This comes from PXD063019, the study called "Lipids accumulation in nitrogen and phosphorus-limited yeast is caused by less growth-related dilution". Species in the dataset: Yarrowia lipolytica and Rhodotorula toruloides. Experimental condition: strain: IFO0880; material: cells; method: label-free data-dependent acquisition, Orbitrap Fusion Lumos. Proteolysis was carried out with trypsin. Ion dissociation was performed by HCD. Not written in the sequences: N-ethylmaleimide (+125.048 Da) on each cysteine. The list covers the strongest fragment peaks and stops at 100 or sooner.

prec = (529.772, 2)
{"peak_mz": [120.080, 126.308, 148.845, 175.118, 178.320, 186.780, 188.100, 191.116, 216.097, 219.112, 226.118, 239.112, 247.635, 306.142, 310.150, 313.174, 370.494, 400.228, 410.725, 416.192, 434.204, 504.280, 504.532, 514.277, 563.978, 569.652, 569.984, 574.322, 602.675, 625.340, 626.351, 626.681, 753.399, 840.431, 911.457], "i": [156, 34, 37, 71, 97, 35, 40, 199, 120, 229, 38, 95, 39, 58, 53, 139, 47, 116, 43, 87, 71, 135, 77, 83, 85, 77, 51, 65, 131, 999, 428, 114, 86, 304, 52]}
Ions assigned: 175.118 -> y1 +R; 400.228 -> y3 +PQ; 625.340 -> y5 +PQ; 313.174 -> y5²⁺; 753.399 -> y6 +Q; 840.431 -> y7 +S; 911.457 -> y8 +A; 219.112 -> b2 +FA; 306.142 -> b3 +S; 434.204 -> b4 +Q; 416.192 -> b4-H2O; 191.116 -> a2; 188.100 -> int. SQ-CO; 216.097 -> int. SQ; 226.118 -> int. QP; 120.080 -> imm(F)
Interpretation: FASQPQPQR [confident, 99%]
Mods: none | Calculated mass: 1057.5305 Da | Intensity explained: 62% | Bond coverage: 6 of 8 | Species: Rhodotorula toruloides | Neutral mass: 1057.529 Da | Peptide ends: one end was not made by the enzyme | Residues the ladder does not order: P5-Q6, P7-Q8